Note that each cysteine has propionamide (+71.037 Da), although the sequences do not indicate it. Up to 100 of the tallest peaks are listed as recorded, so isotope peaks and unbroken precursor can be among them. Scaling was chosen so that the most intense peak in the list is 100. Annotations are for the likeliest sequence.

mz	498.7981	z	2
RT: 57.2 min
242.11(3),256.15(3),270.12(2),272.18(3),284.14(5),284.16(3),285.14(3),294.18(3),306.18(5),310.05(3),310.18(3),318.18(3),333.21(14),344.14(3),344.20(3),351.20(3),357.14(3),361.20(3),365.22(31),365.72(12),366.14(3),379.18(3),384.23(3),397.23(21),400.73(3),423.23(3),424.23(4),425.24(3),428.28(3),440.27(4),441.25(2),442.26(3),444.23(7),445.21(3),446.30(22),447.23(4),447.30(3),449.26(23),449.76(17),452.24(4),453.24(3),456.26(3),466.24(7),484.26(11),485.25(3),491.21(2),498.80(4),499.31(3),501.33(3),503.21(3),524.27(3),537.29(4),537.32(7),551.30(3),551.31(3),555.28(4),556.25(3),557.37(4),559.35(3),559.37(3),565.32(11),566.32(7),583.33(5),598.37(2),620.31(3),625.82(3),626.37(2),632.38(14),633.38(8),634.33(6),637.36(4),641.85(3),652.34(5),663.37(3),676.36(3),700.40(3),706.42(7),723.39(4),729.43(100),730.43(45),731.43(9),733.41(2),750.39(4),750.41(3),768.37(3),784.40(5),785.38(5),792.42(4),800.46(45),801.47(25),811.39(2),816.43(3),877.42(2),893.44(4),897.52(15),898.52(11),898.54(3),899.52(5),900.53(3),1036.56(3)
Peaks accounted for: 333.21 [y(3)]; 446.30 [y(4)]; 632.38 [y(5)]; 729.43 [y(6)]; 800.46 [y(7)]; 400.73 [y(7) 2+]; 897.52 [y(8)]; 449.26 [y(8) 2+]; 365.22 [b(4)]; 551.30 [b(5)]; 428.28 [y(4)-H2O]; 733.41 [b(7)-H2O]; 498.80 [precursor 2+]; 397.23 [int(PWL)]; 484.26 [int(PWLS)]; 565.32 [int(PAPWL)]; 652.34 [int(PAPWLS)]; 449.76 [y(8) 2+ isotope]; 566.32 [int(PAPWL) isotope]; 633.38 [y(5) isotope]; 730.43 [y(6) isotope]; 731.43 [y(6) 2nd isotope]; 801.47 [y(7) isotope]; 898.52 [y(8) isotope]; 899.52 [y(8) 2nd isotope]
Plausible peptides:
  VPAPWLSVK, probability 99%
Molecular formula: C49H77N11O11; Calculated monoisotopic mass: 995.5804 Da; Matched intensity: 63%; Backbone bonds with an ion: 6 of 8; Neutral mass: 995.582 Da

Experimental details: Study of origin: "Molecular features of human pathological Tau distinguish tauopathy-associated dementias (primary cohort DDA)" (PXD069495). Sample from Homo sapiens. Experimental condition: material: cerebral cortex; clinical group: chronic traumatic encephalopathy; extract: sarkosyl-insoluble fraction. Digested with trypsin. For these measurements the instrument was timsTOF Pro.